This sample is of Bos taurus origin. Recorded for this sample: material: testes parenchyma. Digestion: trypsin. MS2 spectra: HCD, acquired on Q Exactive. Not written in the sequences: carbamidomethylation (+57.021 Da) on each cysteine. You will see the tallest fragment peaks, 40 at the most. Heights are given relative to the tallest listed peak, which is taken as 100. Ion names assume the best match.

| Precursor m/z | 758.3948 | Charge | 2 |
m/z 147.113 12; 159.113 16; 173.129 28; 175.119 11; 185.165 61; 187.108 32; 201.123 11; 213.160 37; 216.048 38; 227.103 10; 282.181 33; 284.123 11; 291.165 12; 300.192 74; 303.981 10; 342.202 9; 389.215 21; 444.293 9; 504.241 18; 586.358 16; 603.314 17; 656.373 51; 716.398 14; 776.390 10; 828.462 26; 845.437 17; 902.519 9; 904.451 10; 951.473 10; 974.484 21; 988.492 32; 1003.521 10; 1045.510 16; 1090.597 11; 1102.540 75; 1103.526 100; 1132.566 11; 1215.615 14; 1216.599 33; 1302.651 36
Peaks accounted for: 175.119 -> y1 +R, 444.293 -> y4 +AVV, 656.373 -> y6 +PD, 828.462 -> y8 +AT, 988.492 -> y9 +C, 1103.526 -> y10 +D, 1216.599 -> y11 +L, 187.108 -> b2 +SV, 300.192 -> b3 +L, 282.181 -> b3-H2O, 159.113 -> a2, 284.123 -> internal PDA, 342.202 -> internal LLD
Possible peptides:
#1 SVLLDCATPDAVVR, probability 99%
Modified residues: only the fixed ones
Formula: C64H110N18O22S
Precursor error: -0.8 ppm
Bond coverage: 8 of 13
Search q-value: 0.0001
Protein match: E3 ubiquitin-protein ligase RNF213 (LOC509283, A0A3Q1LV49)
Organism: Bos taurus
Precursor neutral mass: 1514.775 Da
Apparently also in the isolation window: LVSIGAEEIVDGNAK (2+), giving 147.113 -> y1, 213.160 -> b2, 389.215 -> y4, 504.241 -> y5, 603.314 -> y6, 716.398 -> y7, 845.437 -> y8, 974.484 -> y9, 1045.510 -> y10, 1102.540 -> y11, 1215.615 -> y12, 1302.651 -> y13